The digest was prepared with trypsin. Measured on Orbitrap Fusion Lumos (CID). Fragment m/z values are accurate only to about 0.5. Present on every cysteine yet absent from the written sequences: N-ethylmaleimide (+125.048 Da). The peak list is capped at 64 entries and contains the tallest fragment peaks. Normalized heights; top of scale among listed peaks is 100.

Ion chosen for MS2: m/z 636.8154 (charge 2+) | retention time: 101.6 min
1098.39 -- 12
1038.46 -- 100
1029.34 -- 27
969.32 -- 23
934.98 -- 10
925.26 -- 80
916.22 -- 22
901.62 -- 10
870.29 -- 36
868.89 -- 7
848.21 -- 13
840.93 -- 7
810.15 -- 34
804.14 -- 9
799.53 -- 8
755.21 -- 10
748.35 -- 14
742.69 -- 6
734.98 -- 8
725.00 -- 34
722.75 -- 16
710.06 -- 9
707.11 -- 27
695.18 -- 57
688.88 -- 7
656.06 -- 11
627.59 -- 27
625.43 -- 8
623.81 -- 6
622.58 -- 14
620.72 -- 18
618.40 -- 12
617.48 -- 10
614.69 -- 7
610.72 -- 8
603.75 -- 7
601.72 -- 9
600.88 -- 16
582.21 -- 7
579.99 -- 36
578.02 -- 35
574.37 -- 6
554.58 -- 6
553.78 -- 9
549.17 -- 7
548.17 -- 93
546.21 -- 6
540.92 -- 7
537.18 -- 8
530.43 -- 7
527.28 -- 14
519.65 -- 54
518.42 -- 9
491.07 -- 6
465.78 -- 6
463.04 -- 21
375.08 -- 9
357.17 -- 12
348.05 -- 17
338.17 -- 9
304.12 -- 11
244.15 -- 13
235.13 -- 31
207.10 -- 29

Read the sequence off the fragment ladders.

Precursor: m/z 636.8154; charge: 2+; neutral mass: 1271.616 Da.

y ladder (C-terminus first), start = water + proton (19.018):
y2 338.17: +319.15 = a mass that would fit R + Y
y4 548.17: +210.00 = a mass that would fit L/I + P
y5 695.18: +147.01 = F
y6 810.15: +114.97 = D
y7 925.26: +115.11 = D
y8 1038.46: +113.20 = L/I
Delta mass, final y ion to intact peptide (MH+): 234.16 = a mass that would fit A + Y, or F + S, or H + P, or M(+15.99) + S

b-ion series, N-terminus onward, starting at 1.007 (a proton):
b2 235.13: +234.12 = a mass that would fit A + Y, or F + S, or H + P, or M(+15.99) + S
b3 348.05: +112.92 = L/I
b4 463.04: +114.99 = D
b5 578.02: +114.98 = D
b6 725.00: +146.98 = F
b 1098.39: +373.39 = a gap, not read here
Remainder from the last b ion to MH+ minus water: 156.22 = R

Across the two ladders, b 1098.39 to the complement of y 338.17: 162.93 = Y

From these steps alone: [234.12]LDDF[210.00]YR. L stands for leucine or isoleucine, which have the same mass.

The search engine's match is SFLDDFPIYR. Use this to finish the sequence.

SF accounts for the 234.12 gap (calc. 234.100).
PI accounts for the 210.00 gap (calc. 210.137).
The whole peptide comes to 1271.619 Da, against 1271.616 measured.

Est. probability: 99%
Annotated peaks: {"y2": 338.17, "y4": 548.17, "y5": 695.18, "y6": 810.15, "y7": 925.26, "y8": 1038.46, "y8 2+": 519.65, "b2": 235.13, "b3": 348.05, "b4": 463.04, "b5": 578.02, "b6": 725.00, "b9": 1098.39, "b6-H2O": 707.11, "b7-H2O": 804.14, "a2": 207.10, "p-H2O 2+": 627.59, "y4 isotope": 549.17}